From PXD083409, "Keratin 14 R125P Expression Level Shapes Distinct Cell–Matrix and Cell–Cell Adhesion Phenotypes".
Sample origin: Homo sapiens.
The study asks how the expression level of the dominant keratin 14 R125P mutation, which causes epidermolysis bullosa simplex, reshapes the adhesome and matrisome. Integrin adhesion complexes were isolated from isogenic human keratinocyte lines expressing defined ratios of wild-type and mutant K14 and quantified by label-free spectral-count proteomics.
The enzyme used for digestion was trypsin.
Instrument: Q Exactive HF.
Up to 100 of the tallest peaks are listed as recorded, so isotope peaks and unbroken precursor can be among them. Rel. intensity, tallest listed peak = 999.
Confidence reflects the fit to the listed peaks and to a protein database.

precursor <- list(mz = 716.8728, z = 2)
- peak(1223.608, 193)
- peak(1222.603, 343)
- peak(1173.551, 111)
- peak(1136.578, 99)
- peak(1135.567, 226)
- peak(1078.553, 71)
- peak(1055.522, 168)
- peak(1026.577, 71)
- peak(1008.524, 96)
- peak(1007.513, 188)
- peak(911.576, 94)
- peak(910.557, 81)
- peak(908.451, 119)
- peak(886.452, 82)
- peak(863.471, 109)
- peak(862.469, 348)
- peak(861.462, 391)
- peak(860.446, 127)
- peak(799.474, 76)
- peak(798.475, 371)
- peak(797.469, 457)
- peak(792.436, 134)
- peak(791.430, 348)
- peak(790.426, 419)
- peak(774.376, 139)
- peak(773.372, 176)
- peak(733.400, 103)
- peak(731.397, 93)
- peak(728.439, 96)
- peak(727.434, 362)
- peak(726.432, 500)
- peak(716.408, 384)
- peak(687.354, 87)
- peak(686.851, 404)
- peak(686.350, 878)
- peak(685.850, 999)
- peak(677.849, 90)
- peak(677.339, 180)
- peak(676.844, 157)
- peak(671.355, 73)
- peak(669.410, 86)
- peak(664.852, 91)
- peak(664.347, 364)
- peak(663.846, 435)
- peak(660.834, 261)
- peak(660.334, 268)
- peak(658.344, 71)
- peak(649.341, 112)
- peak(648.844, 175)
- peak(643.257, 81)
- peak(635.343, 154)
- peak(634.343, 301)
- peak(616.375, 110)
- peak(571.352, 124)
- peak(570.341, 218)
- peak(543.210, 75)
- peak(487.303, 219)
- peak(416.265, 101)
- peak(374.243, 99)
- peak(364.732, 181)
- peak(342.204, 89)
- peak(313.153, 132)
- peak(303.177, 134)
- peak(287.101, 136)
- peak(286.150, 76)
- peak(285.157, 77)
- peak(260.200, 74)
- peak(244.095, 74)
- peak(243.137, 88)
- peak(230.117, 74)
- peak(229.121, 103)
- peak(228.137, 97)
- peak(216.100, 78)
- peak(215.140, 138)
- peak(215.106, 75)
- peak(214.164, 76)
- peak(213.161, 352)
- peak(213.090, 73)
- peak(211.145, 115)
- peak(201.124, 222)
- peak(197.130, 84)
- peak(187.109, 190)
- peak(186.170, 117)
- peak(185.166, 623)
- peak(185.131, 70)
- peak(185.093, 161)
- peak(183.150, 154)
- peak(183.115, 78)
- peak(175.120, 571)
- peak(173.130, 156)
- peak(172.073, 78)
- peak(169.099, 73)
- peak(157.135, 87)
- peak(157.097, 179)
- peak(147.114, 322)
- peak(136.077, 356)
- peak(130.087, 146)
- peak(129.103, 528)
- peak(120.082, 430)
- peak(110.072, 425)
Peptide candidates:
1. IPSGAFEDLENLK (prob. 99%)
Modified residues: none | Calculated monoisotopic mass: 1431.7246 Da | Matched intensity: 20% | Protein match: Peroxidasin homolog (PXDN, Q92626) | Location: 101-113 | Species: Homo sapiens | Order taken from the database: L9-E10
Annotated peaks: 120.082 = Imm-F, 129.103 = y1-18, 130.087 = y1-17, 147.114 = y1, 183.150 = a2, 211.145 = b2, 260.200 = y2, 374.243 = y3, 616.375 = y5, 660.334 = y12(2+), 660.834 = y12(2+) M+1, 731.397 = y6, 860.446 = y7, 1007.513 = y8, 1008.524 = y8 M+1, 1078.553 = y9, 1135.567 = y10, 1136.578 = y10 M+1, 1173.551 = b11, 1222.603 = y11, 1223.608 = y11 M+1